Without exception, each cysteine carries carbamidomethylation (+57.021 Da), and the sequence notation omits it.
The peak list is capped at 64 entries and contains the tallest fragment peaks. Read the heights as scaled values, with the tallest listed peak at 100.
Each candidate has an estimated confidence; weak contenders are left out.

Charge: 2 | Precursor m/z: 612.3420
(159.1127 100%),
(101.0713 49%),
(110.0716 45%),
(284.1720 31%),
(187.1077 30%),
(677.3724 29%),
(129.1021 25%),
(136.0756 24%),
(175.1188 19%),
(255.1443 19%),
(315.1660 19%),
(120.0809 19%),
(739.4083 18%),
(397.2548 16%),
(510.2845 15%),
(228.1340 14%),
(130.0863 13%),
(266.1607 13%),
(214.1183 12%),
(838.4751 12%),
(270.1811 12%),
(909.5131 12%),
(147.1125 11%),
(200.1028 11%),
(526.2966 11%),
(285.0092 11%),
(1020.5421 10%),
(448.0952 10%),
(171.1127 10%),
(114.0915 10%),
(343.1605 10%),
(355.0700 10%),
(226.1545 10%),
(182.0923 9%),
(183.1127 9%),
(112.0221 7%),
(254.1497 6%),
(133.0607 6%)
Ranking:
1) SVQAVNVELHK | 0.99
Elemental formula: C53H90N16O17; Calculated mass: 1222.6670 Da; Explained intensity: 70%; Cleavages seen: 8 of 10; Species: Synechococcus elongatus
Fragment annotation:
y1	147.11
y2	284.17
y3	397.25
y4	526.30
y6	739.41
y7	838.48
y8	909.51
b2	187.11
b3	315.17
y1-18	129.10
y1-17	130.09
y2-18	266.16
y9-17	1020.54
y9-18^2+	510.28
a2	159.11
internal-AV	171.11
internal-QA	200.10
internal-VN	214.12
internal-VQ	228.13
internal-NVE	343.16
imm(Q)	101.07
imm(H)	110.07

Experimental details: Organism: Synechococcus elongatus PCC 7942 = FACHB-805. The study examines how thylakoid membranes and photosynthetic complexes are formed in the cyanobacterium Synechococcus elongatus PCC 7942. Thylakoid biogenesis was modulated by light: cultures were grown 14 days under growth light or high light, then the high-light culture was moved to low light for 5 days. Thylakoid membrane proteomes were compared across these stages by label-free quantification. Conditions of this sample: strain: PCC 7942; material: isolated thylakoid membranes; genotype: wild type; medium: BG11; treatment: growth light (40 µmol photons m-2 s-1); time: 14 days. The proteins were cleaved with trypsin. Note that the instrument was Q Exactive.